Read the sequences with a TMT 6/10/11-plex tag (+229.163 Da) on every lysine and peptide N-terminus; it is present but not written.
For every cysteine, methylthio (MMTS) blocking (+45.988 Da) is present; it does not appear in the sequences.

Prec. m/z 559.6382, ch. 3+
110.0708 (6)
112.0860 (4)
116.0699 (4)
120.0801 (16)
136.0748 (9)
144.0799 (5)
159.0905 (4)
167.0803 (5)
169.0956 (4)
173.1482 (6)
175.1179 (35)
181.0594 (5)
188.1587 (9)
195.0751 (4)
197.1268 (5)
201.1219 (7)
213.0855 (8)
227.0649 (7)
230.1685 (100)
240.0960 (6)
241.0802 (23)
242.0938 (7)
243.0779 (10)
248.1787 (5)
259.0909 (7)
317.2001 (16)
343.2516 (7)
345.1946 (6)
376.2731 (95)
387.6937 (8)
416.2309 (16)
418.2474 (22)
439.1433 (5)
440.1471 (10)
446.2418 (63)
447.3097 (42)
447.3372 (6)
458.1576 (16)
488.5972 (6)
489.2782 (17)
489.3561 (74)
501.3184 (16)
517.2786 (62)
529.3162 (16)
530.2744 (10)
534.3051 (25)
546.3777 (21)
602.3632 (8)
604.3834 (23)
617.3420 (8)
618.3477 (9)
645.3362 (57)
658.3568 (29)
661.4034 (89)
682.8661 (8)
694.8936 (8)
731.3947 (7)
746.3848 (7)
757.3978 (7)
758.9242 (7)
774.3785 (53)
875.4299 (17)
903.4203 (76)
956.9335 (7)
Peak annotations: cleaved tag (230.1685) | int. EE-H2O (241.0802) | int. EE (259.0909) | b1 (317.2001) | y1 (376.2731) | a2 (418.2474) | b2 (446.2418) | y2 (489.3561) | b3 (517.2786) | y3 (604.3834) | a4 (617.3420) | b4 (645.3362) | y4 (661.4034) | a5 (746.3848) | b5 (774.3785) | a6 (875.4299) | b6 (903.4203)
Top hit: SEAQEEIGDLK (prob. 99%)
Mods: only the fixed ones
Chemical formula: C66[13C]8H123N15[15N]2O26
Calculated mass: 1675.9034 Da

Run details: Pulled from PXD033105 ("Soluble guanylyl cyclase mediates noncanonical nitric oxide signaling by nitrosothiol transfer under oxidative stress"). Species in the dataset: Mus musculus and Rattus norvegicus. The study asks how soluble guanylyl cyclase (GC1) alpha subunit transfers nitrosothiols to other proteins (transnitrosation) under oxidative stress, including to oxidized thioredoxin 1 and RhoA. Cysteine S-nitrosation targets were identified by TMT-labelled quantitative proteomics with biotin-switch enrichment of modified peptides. Peptides were generated by digestion with trypsin. Spectrometer: Q Exactive HF.